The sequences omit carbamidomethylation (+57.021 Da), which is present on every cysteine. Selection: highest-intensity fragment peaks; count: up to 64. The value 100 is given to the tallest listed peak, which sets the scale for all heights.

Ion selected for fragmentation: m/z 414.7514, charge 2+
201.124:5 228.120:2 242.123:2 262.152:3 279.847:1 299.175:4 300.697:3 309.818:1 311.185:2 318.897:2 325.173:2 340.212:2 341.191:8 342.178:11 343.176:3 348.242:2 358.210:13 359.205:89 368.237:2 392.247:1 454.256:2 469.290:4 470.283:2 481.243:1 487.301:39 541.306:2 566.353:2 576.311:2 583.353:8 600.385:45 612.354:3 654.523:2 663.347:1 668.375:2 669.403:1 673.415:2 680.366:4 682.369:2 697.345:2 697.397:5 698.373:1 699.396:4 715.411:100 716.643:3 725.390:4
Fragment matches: 715.41: y6; 359.21: y3; 600.39: y5; 487.30: y4; 358.21: y6²⁺; 342.18: y3-NH3; 341.19: y3-H2O; 583.35: y5-NH3; 697.40: y6-H2O; 201.12: a2; 469.29: y4-H2O; 300.70: y5²⁺; 262.15: y2
Peptide matches: {"IDIKPSR": "confident"}
Modifications: none
Formula: C36H65N11O11
Explained intensity: 83%
Backbone bonds with an ion: 5 of 6
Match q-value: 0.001
Protein: Alpha-galactosidase (melA, P06720)
Residues: 319-325
Species: Escherichia coli
Precursor neutral mass: 827.488 Da
Order taken from the database: S6-R7

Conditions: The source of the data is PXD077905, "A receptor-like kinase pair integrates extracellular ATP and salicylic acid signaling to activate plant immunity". In terms of species, the sample is from Escherichia coli. Sample details: material: recombinant protein gel band from in vitro kinase reaction; extract: in-gel trypsin digest. The peptides result from digestion with trypsin. Instrument for these spectra: timsTOF Pro 2.